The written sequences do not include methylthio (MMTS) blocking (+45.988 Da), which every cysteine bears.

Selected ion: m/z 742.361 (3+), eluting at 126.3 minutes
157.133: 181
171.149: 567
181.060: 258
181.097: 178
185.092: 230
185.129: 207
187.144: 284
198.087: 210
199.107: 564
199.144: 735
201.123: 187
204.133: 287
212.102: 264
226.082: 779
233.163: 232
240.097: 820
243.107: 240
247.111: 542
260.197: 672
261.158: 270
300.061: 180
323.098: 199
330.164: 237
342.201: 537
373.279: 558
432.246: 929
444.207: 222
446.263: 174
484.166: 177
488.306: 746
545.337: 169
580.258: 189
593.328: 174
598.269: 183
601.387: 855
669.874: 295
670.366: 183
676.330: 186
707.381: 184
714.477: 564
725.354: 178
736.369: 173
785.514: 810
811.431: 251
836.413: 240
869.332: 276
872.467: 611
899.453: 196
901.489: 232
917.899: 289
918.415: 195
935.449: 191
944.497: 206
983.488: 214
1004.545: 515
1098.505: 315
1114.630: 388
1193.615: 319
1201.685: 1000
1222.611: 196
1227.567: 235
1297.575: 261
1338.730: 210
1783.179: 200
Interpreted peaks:
mz,ion
260.197,y2
373.279,y3
187.144,y3^2
488.306,y4
601.387,y5
714.477,y6
785.514,y7
1114.630,y10
1201.685,y11
1338.730,y12
669.874,y12^2
243.107,b2
811.431,y15-H2O^2
983.488,y18-NH3^2
226.082,b2-NH3
869.332,b8-H2O
917.899,b17-H2O^2
736.369,precursor-H2O^3
342.201,int LLD
Ranked matches:
1. QNNNDETAHSNSQALLDLLK (prob. 0.99)
Modifications: none
Elemental formula: C91H149N29O36
Theoretical neutral mass: 2224.0720 Da
Matched intensity: 41%
Bonds covered: 10 of 19
From protein: m7GpppN-mRNA hydrolase (DCP2, P53550)
Protein positions: 478-497
Protein's organism: Saccharomyces cerevisiae
Observed mass: 2224.061 Da
Order not shown by the fragments: Q1-N2, N3-A8, N11-Q13, L19-K20

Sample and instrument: Sample species: Saccharomyces cerevisiae. Conditions of this sample: material: whole cell lysate, affinity pulldown eluate; medium: YPD; time: mid-exponential phase. Enzymatic digestion was performed using trypsin. Spectra were acquired on Q Exactive.